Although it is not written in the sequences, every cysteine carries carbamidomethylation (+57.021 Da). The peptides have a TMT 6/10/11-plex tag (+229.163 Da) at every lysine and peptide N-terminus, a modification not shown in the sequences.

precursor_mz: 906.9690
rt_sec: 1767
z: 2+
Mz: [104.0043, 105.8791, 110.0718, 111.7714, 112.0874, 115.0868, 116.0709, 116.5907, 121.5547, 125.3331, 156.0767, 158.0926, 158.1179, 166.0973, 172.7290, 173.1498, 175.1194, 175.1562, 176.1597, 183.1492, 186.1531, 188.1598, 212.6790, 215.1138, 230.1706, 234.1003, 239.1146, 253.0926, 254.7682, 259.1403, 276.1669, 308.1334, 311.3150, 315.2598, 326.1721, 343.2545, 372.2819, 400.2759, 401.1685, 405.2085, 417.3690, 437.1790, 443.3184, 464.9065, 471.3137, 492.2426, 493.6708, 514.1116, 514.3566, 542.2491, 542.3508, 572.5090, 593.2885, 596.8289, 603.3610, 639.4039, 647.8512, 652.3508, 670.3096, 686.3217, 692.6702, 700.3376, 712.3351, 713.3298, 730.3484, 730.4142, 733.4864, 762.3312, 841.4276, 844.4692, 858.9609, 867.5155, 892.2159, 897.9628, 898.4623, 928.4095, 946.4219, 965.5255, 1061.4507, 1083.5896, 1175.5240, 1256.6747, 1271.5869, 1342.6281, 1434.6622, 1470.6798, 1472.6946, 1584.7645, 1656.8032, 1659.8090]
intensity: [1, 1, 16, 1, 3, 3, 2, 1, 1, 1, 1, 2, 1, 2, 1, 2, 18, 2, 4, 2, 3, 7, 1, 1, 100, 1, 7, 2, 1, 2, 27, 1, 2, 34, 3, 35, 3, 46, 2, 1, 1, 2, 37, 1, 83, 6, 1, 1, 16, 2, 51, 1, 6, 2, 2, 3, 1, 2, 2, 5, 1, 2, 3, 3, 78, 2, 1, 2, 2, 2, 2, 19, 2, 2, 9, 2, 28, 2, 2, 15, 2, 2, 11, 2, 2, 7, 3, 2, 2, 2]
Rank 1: LGAAPLDTDHTSETR
Certainty: confident
PTMs: only the fixed ones
Molecular formula: C73[13C]4H126N21[15N]O28
Calculated mass: 1811.9216 Da
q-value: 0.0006
Species: Mus musculus
Peak annotations: 230.1706 is tag ion, 471.3137 is b3, 730.3484 is y6, 542.3508 is b4, 400.2759 is b2, 443.3184 is a3, 343.2545 is b1, 315.2598 is a1, 946.4219 is y8, 276.1669 is y2, 867.5155 is b7, 175.1194 is y1, 110.0718 is imm(H), 514.3566 is a4, 1083.5896 is b9, 1271.5869 is y11, 898.4623 is precursor-NH3++, 1470.6798 is y14, 239.1146 is internal HT, 492.2426 is y4, 593.2885 is y5, 639.4039 is b5, 112.0874 is imm(R-NH3), 372.2819 is a2, 712.3351 is y6-H2O, 326.1721 is internal PLD, 897.9628 is precursor-H2O++, 652.3508 is b11-H2O++, 542.2491 is internal PLDTD, 928.4095 is y8-H2O, 1342.6281 is y12, 259.1403 is y2-NH3, 253.0926 is internal DH, 1061.4507 is y9, 158.0926 is y1-NH3, 405.2085 is y3

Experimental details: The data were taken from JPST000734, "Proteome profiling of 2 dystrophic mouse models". organism=Mus musculus. Cleaved with trypsin. The measurements used Q Exactive as the mass spectrometer and HCD for fragmentation.